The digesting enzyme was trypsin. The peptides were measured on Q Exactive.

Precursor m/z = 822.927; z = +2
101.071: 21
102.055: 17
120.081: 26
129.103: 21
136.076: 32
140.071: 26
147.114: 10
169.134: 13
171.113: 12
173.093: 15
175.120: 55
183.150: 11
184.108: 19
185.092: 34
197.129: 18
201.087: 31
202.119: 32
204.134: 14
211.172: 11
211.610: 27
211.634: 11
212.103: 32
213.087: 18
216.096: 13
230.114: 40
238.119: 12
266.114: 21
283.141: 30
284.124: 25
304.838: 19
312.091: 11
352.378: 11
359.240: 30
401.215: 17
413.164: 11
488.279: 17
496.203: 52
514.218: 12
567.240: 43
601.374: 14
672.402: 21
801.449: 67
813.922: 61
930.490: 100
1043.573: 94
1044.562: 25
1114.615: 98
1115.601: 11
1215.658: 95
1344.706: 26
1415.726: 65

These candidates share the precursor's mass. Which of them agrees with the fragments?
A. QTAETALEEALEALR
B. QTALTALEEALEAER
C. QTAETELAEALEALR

Option A. A count of matched b and y ions gives 13 for A, 4 for B and 11 for C.

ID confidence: confident, 99%
Annotation: 175.12 y1 | 359.24 y3 | 488.28 y4 | 601.37 y5 | 672.40 y6 | 801.45 y7 | 930.49 y8 | 1043.57 y9 | 1114.62 y10 | 1215.66 y11 | 1344.71 y12 | 1415.73 y13 | 230.11 b2 | 212.10 b2-H2O | 213.09 b2-NH3 | 283.14 b3-H2O | 284.12 b3-NH3 | 413.16 b4-NH3 | 514.22 b5-NH3 | 101.07 a1 | 202.12 a2 | 813.92 precursor-H2O++ | 173.09 int TA | 201.09 int AE | 102.06 imm(E)